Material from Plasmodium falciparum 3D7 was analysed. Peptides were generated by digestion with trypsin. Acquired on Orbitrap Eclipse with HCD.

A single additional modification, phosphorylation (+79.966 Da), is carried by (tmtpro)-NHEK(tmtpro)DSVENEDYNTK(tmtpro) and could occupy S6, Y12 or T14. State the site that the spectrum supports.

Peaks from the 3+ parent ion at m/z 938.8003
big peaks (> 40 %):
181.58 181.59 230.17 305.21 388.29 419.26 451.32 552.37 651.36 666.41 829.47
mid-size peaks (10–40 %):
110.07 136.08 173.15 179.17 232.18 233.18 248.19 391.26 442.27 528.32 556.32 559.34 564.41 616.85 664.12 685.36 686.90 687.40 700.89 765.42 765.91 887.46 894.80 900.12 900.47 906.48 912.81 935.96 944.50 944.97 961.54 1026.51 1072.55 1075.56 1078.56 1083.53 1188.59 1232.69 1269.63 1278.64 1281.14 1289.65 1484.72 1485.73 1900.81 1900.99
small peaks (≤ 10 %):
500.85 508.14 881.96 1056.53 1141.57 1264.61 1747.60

The position is S6, as in (tmtpro)-NHEK(tmtpro)DS(ph)VENEDYNTK(tmtpro). It is S6, and not Y12, that fits y4 at 829.47 and y5 at 944.50. y2 at 552.37, y3 at 666.41 and y4 at 829.47 can be matched with the modification on S6, but not with it on T14.

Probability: 99%
Interpreted peaks:
mz,ion
451.32,y1
552.37,y2
666.41,y3
829.47,y4
944.50,y5
419.26,b1
556.32,b2
685.36,b3
559.34,b4(2+)
1232.69,b5
616.85,b5(2+)
1484.72,y10-98
651.36,b6-98(2+)
700.89,b7-98(2+)
765.42,b8-98(2+)
391.26,a1
528.32,a2
110.07,H immonium
136.08,Y immonium
305.21,tag ion
765.91,b8-98(2+) iso1
1485.73,y10-98 iso1